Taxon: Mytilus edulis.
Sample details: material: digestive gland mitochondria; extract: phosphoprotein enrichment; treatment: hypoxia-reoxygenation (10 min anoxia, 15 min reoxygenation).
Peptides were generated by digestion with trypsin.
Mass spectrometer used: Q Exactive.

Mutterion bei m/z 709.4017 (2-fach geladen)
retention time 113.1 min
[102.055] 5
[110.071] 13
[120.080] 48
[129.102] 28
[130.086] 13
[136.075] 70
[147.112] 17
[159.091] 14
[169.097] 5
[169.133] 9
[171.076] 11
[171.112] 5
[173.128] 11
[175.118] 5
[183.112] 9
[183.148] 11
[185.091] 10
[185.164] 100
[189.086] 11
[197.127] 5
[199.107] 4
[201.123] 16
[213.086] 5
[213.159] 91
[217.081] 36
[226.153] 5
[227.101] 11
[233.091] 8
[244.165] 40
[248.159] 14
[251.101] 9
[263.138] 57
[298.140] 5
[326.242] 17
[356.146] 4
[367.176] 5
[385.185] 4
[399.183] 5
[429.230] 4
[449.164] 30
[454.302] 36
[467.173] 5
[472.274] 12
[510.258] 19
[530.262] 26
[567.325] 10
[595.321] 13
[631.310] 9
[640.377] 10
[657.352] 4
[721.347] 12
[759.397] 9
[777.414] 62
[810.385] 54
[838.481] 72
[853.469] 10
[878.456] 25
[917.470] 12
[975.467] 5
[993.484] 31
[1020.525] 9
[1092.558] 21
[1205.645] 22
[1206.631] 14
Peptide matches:
- IIVVDTPGLFDTK, probability 25%
- ILVVDTPGLFDTK, probability 25%
- LLVVDTPGLFDTK, probability 25%
- IVIVDTPGLFDTK, probability 20%
Fragment assignments for the first candidate: 120.08 [imm(F)] | 129.10 [y1-H2O] | 130.09 [y1-NH3] | 147.11 [y1] | 248.16 [y2] | 326.24 [b3] | 510.26 [y4] | 530.26 [internal PGLFD] | 631.31 [internal PGLFDT] | 759.40 [y7-H2O] | 777.41 [y7] | 878.46 [y8] | 975.47 [y9-H2O] | 993.48 [y9] | 1092.56 [y10]
Probable second peptide in the scan: TDYSIPTWPLPK [z=2] - 217.08 [b2] | 244.17 [y2] | 454.30 [y4] | 467.17 [b4] | 640.38 [y5] | 838.48 [y7]